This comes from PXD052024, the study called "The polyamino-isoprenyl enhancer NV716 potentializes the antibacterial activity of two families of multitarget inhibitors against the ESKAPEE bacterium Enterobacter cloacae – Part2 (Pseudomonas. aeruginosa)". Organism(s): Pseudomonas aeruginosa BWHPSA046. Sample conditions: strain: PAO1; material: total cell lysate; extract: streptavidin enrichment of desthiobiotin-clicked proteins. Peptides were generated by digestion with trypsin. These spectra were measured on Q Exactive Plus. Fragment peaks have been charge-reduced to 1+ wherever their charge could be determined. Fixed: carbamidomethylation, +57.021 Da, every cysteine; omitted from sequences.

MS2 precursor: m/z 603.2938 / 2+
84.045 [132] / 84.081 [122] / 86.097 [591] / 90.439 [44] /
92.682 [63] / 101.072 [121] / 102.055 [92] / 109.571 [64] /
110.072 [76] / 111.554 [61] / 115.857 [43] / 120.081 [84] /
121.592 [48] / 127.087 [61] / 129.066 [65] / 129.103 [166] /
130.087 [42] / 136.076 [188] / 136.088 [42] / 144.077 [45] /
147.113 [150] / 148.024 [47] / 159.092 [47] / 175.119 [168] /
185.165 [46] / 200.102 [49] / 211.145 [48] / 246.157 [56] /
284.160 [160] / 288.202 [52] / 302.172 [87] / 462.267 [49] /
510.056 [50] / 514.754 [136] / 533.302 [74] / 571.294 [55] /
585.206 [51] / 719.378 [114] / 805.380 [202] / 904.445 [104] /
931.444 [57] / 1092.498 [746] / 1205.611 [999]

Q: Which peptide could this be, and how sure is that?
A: LPEM(ox)DAASISR, probability 98%

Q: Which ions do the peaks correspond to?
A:
ion	m/z
imm. E-H2O	84.045
imm. L/I	86.097
imm. E	102.055
y1	175.119
b2	211.145
y4	462.267
y5	533.302
p-CH4SO^2	571.294
y7	719.378
y9-CH4SO	931.444
y10	1092.498

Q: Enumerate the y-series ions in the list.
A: y1, y4, y5, y7 and y10.

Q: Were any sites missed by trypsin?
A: No site was missed.

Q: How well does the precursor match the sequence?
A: The calculated value is m/z 603.2952, and the resulting error is -2.3 ppm.

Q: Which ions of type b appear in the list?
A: b2.